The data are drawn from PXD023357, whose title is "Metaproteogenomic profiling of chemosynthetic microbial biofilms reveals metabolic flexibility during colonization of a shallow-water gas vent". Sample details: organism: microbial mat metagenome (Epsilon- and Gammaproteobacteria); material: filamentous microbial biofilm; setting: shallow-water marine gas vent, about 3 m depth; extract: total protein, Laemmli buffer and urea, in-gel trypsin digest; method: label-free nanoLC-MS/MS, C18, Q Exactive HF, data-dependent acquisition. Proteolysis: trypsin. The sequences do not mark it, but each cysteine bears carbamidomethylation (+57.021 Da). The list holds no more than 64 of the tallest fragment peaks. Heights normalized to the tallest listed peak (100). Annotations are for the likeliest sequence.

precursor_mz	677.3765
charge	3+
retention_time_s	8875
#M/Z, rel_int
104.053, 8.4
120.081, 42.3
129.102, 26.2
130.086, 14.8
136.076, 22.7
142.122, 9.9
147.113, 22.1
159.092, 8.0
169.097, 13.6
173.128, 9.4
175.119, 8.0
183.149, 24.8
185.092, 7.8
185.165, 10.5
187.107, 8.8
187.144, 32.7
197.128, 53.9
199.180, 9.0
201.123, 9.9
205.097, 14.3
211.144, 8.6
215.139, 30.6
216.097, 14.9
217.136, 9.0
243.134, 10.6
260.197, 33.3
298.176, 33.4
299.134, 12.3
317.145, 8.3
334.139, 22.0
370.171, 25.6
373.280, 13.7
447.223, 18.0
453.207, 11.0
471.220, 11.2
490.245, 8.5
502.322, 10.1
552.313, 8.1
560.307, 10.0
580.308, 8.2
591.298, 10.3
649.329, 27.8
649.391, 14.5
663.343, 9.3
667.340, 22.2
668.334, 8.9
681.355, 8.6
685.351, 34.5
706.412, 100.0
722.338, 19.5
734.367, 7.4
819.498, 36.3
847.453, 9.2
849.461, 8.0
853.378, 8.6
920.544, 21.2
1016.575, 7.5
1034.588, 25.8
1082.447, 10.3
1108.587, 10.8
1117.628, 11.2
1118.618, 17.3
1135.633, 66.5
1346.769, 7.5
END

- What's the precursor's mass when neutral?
  The expression (m/z − 1.00728) × 3 evaluates to 2029.108 Da.

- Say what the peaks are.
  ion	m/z
imm. F	120.081
y1-H2O+	129.102
y1-NH3+	130.086
y1+	147.113
PA internal	169.097
PI-CO internal	183.149
y3++	187.144
b2-H2O+	197.128
GF internal	205.097
PI internal	211.144
b2+	215.139
TN internal	216.097
EI internal	243.134
y2+	260.197
b3-H2O+	298.176
SNP internal	299.134
TNT internal	317.145
GFE internal	334.139
PASN internal	370.171
y3+	373.280
IGFE internal	447.223
y4+	502.322
PASNPI internal	580.308
y5+	649.391
b7-H2O+	667.340
b7+	685.351
y6+	706.412
y7+	819.498
y16-NH3++	849.461
y8+	920.544
y9-H2O+	1016.575
y9+	1034.588
y10-H2O+	1117.628
y10-NH3+	1118.618
y10+	1135.633

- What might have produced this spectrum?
  ITTPASNPITNTIGFEILK
Estimated confidence: high, 99%
Lower-ranked matches: -

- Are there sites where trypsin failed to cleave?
  None were missed.